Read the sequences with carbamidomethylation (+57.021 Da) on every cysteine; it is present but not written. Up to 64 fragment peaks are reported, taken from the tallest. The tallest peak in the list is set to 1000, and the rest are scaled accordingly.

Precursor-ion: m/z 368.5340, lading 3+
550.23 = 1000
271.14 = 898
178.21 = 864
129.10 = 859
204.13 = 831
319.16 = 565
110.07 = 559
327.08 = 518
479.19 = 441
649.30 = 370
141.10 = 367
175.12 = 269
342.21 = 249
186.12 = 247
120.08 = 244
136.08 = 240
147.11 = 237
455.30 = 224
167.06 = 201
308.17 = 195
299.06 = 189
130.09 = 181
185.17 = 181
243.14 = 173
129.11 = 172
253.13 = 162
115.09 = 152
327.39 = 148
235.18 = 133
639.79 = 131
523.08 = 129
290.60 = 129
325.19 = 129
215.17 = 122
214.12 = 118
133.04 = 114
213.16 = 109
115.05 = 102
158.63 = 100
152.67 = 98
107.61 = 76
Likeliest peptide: VK[GG]IVACDGK - 99%
PTMs: a diglycine remnant of ubiquitin on K2
Intensity explained: 45%
Protein match: Transcription initiation factor IIA subunit 2 (GTF2A2, P52657)
Neutral mass: 1102.580 Da
Explained peaks: y1-H2O at 129.10, y1-NH3 at 130.09, imm C(cam) at 133.04, y1 at 147.11, y2-H2O at 186.12, y2 at 204.13, y3 at 319.16, b2-NH3 at 325.19, b2 at 342.21, b3 at 455.30, y4 at 479.19, y5 at 550.23, y6 at 649.30

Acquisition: Organism: Homo sapiens. Sample details: strain: HEK293T; material: cells; genotype: mysterin wild type overexpression; extract: K-ε-GG ubiquitin remnant peptide enrichment. Proteolysis was carried out with trypsin. The instrument was Orbitrap Fusion Lumos, and the fragmentation method was HCD.